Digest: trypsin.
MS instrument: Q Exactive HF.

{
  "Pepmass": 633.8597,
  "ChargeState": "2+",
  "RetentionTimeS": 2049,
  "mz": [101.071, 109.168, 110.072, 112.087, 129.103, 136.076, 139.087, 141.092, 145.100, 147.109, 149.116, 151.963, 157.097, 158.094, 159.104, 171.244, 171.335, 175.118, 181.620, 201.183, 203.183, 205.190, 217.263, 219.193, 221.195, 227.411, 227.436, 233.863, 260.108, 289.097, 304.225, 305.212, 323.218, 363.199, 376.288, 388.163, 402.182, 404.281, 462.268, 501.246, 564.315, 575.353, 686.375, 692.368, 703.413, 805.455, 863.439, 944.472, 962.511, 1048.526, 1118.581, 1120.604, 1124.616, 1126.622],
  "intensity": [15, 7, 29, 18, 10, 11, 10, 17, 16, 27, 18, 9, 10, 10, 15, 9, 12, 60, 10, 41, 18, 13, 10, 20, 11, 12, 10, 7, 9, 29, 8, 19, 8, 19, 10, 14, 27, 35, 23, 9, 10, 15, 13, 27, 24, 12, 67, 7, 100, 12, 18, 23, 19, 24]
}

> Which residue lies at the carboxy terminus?
R = arginine.

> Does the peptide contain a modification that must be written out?
Yes. Present: an iTRAQ 8-plex tag on the N-terminus and carbamidomethylation on C2.

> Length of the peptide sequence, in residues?
Residue count: 8.

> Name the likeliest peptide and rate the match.
[+304.2054]-VC[+57.0215]QIVSTR (confidence 0.99)

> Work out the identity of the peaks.
| m/z | ion |
|---|---|
| 101.071 | immonium Q |
| 112.087 | immonium R-NH3 |
| 158.094 | y1-NH3 |
| 175.118 | y1 |
| 305.212 | cleaved tag |
| 363.199 | y3 |
| 376.288 | a1 |
| 402.182 | internal C[+57.0215]QI |
| 404.281 | b1 |
| 462.268 | y4 |
| 501.246 | internal C[+57.0215]QIV |
| 564.315 | b2 |
| 575.353 | y5 |
| 686.375 | y6-NH3 |
| 692.368 | b3 |
| 703.413 | y6 |
| 805.455 | b4 |
| 863.439 | y7 |

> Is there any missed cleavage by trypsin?
No site was missed.

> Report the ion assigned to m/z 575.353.
The signal at m/z 575.353 is annotated y5: the last 5 residues (IVSTR), charge 1+.

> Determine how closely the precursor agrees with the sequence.
Expected m/z 633.8607; deviation -1.6 ppm.

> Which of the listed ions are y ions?
y1, y3, y4, y5, y6 and y7.